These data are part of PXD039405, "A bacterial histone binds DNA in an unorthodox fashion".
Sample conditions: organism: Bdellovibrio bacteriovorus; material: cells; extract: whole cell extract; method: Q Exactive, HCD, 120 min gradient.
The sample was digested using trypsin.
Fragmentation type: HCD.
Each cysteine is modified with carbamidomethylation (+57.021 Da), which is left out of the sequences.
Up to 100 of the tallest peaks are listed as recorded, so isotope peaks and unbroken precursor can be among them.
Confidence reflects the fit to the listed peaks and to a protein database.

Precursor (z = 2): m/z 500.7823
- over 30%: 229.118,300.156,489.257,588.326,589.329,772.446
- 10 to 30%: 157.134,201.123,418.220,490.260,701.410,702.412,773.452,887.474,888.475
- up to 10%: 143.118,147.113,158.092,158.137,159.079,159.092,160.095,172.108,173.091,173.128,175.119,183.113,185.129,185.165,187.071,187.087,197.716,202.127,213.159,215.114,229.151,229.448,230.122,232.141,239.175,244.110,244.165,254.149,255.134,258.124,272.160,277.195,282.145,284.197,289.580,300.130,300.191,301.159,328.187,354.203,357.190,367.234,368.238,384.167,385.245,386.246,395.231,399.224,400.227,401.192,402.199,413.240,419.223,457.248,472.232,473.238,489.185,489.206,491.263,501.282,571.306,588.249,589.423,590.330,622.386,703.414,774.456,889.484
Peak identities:
175.119 y1
232.141 y2
418.220 y3
489.257 y4
588.326 y5
701.410 y6
772.446 y7
887.474 y8
229.118 b2
300.156 b3
413.240 b4
158.092 y1-NH3
215.114 y2-NH3
401.192 y3-NH3
472.232 y4-NH3
282.145 b3-H2O
395.231 b4-H2O
201.123 a2
272.160 a3
385.245 a4
157.134 int. AI-CO
185.129 int. AI
185.165 int. IV-CO
187.071 int. DA
213.159 int. IV
244.110 int. WG
258.124 int. AW
284.197 int. AIV
357.190 int. VAW
399.224 int. DAIV
159.092 imm W
158.137 int. AI-CO isotope
160.095 imm W isotope
202.127 a2 isotope
230.122 b2 isotope
301.159 b3 isotope
386.246 a4 isotope
400.227 int. DAIV isotope
402.199 y3-NH3 isotope
419.223 y3 isotope
473.238 y4-NH3 isotope
490.260 y4 isotope
491.263 y4 2nd isotope
589.329 y5 isotope
590.330 y5 2nd isotope
702.412 y6 isotope
703.414 y6 2nd isotope
773.452 y7 isotope
774.456 y7 2nd isotope
888.475 y8 isotope
889.484 y8 2nd isotope
Top hit: LDAIVAWGR - confident, 99%
Modifications: none
Monoisotopic mass: 999.5502 Da
Precursor mass error: -0.1 ppm
Cleavages seen: 8 of 8
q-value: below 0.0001
Protein: NADH-quinone oxidoreductase subunit B (nuoB, Q6MIR4)
Taxon: Bdellovibrio bacteriovorus
Precursor neutral mass: 999.550 Da
Order taken from the database: none